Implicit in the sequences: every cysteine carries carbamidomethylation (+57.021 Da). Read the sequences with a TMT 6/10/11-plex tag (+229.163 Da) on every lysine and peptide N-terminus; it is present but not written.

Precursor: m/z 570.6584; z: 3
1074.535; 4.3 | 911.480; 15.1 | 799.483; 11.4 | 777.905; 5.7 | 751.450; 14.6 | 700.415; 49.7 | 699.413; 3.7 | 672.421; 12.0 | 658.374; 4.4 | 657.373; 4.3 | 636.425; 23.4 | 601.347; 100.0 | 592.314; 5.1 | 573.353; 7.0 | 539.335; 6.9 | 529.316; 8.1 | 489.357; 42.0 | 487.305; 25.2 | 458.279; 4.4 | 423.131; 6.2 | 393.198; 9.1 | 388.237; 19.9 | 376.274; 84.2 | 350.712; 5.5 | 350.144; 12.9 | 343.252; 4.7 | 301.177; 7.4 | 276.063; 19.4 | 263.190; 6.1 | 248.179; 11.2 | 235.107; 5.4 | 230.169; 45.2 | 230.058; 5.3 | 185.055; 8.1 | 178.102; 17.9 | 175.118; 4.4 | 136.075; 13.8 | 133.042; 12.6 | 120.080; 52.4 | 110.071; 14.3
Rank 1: SAVNVVCDFLK
Estimated confidence: 0.99
Mods: only the fixed ones
Theoretical neutral mass: 1708.9588 Da
Mass error: -3.2 ppm
Share of listed intensity explained: 76%
Bond coverage: 9 of 10
Neutral mass: 1708.953 Da
Fragment assignments: [(120.080, "imm. F"), (133.042, "imm. C(cam)"), (230.169, "whole tag"), (276.063, "int(CD)"), (376.274, "y1"), (388.237, "b2"), (423.131, "int(CDF)"), (487.305, "b3"), (489.357, "y2"), (573.353, "a4"), (601.347, "b4"), (636.425, "y3"), (672.421, "a5"), (700.415, "b5"), (751.450, "y4"), (799.483, "b6"), (911.480, "y5"), (1074.535, "b8")]

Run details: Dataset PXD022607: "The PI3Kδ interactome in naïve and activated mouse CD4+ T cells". The sample derives from Mus musculus. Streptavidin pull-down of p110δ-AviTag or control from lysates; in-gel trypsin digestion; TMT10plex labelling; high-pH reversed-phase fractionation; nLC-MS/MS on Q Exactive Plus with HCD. Experimental condition: material: CD4+ T cell blasts; extract: streptavidin affinity purification; mixed: p110δ-AviTag vs control pull-down, unstimulated vs TCR-stimulated. Digestion was done with trypsin. How were the spectra acquired? On Q Exactive Plus, using HCD.